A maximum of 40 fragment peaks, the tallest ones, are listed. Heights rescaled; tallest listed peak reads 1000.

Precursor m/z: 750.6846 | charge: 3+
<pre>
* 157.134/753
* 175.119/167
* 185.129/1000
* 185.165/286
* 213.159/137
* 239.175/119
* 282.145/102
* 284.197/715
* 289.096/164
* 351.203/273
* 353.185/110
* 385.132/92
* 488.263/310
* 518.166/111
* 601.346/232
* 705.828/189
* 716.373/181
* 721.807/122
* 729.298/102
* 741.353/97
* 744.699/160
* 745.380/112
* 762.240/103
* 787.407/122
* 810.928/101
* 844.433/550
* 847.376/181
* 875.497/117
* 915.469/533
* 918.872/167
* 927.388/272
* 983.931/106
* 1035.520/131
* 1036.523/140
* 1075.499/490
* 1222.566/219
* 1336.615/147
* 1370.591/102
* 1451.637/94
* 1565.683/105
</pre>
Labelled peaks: y3 +GFK at 351.203, y4 +H at 488.263, y5 +I at 601.346, y6 +D at 716.373, y7 +A at 787.407, y8 +G at 844.433, y9 +A at 915.469, y10 +C[Carbamidomethyl] at 1075.499, y11 +F at 1222.566, y12 +N at 1336.615, y13 +D at 1451.637, y14 +N at 1565.683, y16 2+ +GA at 847.376, y17 2+ +C[Carbamidomethyl] at 927.388, y18 2+ +I at 983.931, b2 +AI at 185.129, b3 +V at 284.197, y17-NH3 2+ at 918.872, a2 at 157.134, IV-CO internal at 185.165, IV internal at 213.159, C[Carbamidomethyl]GA internal at 289.096
Call: AIVIC[Carbamidomethyl]GANDNFC[Carbamidomethyl]AGADIHGFK
Probability correct: 0.99
Monoisotopic mass: 2249.0358 Da
Bond coverage: 16 of 20
Species: Mus musculus
Order not shown by the fragments: A1-I2, G6-A7, G19-K21

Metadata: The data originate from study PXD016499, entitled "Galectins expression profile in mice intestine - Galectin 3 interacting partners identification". Source organism: Mus musculus. Jejunum enterocyte lysates (Triton X-100/NP40); lactose-agarose pull-down with on-bead trypsin/LysC digestion, or Gal3-His Ni-NTA pull-down, SDS-PAGE band, in-gel digestion, StageTip desalting; nanoLC-MS/MS on Q Exactive HF-X or Orbitrap Fusion. Conditions of this sample: strain: C57BL/6; material: jejunum enterocytes. The protein sample was treated with trypsin for digestion. MS/MS fragmentation: HCD.